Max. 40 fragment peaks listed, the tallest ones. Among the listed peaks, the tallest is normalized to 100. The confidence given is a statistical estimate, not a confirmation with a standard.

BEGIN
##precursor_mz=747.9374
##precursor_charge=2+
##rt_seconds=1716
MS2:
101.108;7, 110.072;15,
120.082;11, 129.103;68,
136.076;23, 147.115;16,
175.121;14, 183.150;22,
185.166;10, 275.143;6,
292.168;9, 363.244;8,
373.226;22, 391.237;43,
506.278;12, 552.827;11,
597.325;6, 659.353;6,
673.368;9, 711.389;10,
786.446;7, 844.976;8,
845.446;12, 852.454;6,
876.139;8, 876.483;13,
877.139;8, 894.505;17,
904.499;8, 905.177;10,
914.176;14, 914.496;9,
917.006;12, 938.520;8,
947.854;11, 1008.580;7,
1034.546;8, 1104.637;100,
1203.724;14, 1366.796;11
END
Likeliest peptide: KYVPLGEYLLTAK
Probability correct: 0.90
Calculated mass: 1493.8494 Da; Precursor error: +7.3 ppm; Matched intensity: 59%; Bond coverage: 5 of 12; Residues the ladder does not order: P4-L5, G6-A12
Annotation:
1104.637 y10
129.103 y1-H2O
391.237 b3
136.076 Imm-Y
373.226 b3-H2O
894.505 y8
147.115 y1
1203.724 y11
876.483 y8-H2O
552.827 y10^2
1366.796 y12
292.168 b2
363.244 a3
101.108 a1
275.143 b2-NH3

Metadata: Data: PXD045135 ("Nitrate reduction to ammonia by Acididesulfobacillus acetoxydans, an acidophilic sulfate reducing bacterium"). Source organism: Acididesulfobacillus acetoxydans. Enzyme used for proteolysis: trypsin. The instrument was Orbitrap Exploris 480, and the fragmentation method was HCD.